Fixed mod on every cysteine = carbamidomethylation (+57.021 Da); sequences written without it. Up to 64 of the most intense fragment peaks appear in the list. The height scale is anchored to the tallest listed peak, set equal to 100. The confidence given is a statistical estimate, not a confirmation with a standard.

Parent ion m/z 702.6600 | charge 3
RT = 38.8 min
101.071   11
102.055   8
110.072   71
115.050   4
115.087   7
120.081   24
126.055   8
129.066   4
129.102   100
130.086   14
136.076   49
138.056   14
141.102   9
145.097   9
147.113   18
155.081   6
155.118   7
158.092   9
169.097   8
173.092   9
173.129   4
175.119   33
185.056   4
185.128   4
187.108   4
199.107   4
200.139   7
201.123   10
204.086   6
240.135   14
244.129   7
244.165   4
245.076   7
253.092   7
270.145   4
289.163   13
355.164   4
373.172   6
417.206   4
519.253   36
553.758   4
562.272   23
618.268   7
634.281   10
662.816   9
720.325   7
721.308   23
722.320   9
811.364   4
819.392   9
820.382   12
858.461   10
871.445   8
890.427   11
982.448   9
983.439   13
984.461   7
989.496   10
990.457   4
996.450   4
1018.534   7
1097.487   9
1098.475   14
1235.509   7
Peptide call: KEDLAGGSLHDYVSN[Deamidated]TENR (99%)
Modifications: deamidation on N15
Formula: C87H136N26O35
Calculated monoisotopic mass: 2104.9661 Da
Mass error: -3.8 ppm
Explained intensity: 54%
Protein: GTPase IMAP family member 1 (GIMAP1, Q8WWP7)
Fragment matches: y1 (175.119), y2 (289.163), y4 (519.253), y5 (634.281), y6 (721.308), y7 (820.382), y8 (983.439), y9 (1098.475), y10 (1235.509), y10 2+ (618.268), b3 (373.172), b9 (871.445), b11 2+ (562.272), y1-NH3 (158.092), b2-H2O (240.135), b3-H2O (355.164), b5-H2O 2+ (270.145), b11-NH3 2+ (553.758), int AG-CO (101.071), int GG (115.050), int AG (129.066), int VS-H2O (169.097), int SL-CO (173.129), int LA (185.128), int VS (187.108), int SL (201.123), int ED (245.076), int HD (253.092), imm E (102.055), imm H (110.072), imm Y (136.076)

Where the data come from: This one is from Homo sapiens. Experimental condition: material: peripheral blood mononuclear cells; treatment: untreated control; extract: nuclear proteins; method: Q Exactive LC-MS/MS. Protease used: trypsin. Fragmentation | HCD.